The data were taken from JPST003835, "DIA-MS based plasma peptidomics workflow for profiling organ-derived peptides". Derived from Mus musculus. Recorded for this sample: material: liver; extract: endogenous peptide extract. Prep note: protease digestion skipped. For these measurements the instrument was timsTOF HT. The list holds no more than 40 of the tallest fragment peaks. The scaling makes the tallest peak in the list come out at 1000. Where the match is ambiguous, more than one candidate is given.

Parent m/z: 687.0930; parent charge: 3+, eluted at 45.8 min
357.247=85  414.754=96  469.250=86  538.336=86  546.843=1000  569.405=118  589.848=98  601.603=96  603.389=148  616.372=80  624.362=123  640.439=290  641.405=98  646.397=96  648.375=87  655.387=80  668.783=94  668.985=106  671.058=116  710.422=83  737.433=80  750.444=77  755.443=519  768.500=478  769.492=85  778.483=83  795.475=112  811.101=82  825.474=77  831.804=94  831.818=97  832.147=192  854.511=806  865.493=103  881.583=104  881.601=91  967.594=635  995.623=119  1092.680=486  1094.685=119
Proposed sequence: KVTIAQGGVLPNIQAVLLPK (prob. 0.99)
Mods: none
Monoisotopic mass: 2058.2565 Da
Explained intensity: 73%
Backbone bonds with an ion: 11 of 19
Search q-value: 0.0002
Measured neutral mass: 2058.257 Da
Peaks accounted for:
357.247,y(3)
538.336,y(10)-NH3^2
546.843,y(10)^2
569.405,y(5)
589.848,b(12)^2
603.389,y(11)^2
640.439,y(6)
641.405,b(6)
646.397,b(13)^2
710.422,b(14)^2
737.433,b(8)-H2O
755.443,b(8)
768.500,y(7)
795.475,b(16)^2
854.511,b(9)
881.583,y(8)
967.594,b(10)
995.623,y(9)
1092.680,y(10)